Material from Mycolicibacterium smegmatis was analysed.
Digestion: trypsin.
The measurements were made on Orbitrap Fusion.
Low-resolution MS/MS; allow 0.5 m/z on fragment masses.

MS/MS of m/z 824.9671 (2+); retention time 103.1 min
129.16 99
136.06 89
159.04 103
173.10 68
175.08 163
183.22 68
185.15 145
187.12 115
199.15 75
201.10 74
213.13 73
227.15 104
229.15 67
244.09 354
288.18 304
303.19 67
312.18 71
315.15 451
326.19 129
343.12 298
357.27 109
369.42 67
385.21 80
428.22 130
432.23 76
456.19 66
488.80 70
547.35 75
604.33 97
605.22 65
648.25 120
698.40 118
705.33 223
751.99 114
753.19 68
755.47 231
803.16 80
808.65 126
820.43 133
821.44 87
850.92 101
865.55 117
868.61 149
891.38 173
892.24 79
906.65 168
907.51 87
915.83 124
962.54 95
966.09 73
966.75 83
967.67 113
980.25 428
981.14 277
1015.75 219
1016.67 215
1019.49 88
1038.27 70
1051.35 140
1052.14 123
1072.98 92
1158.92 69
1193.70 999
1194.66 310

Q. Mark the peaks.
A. 129.16 [b2] | 175.08 [y1] | 244.09 [b3] | 288.18 [y2] | 315.15 [a4] | 343.12 [b4] | 385.21 [y3-H2O] | 428.22 [a5] | 456.19 [b5] | 698.40 [y6] | 755.47 [y7] | 868.61 [y8] | 967.67 [y9] | 1193.70 [y11] | 1194.66 [y11 isotope]

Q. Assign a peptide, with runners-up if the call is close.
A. AGDVIPEVLGPVVDLR
Est. probability: 99%

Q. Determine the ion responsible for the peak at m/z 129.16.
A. Peak at m/z 129.16, assigned b2: the first 2 residues (AG), charge 1+.

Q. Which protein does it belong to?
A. DNA ligase A (ligA, A0QUW7), residues 398 to 413.

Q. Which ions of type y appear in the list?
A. y1, y2, y6, y7, y8, y9 and y11.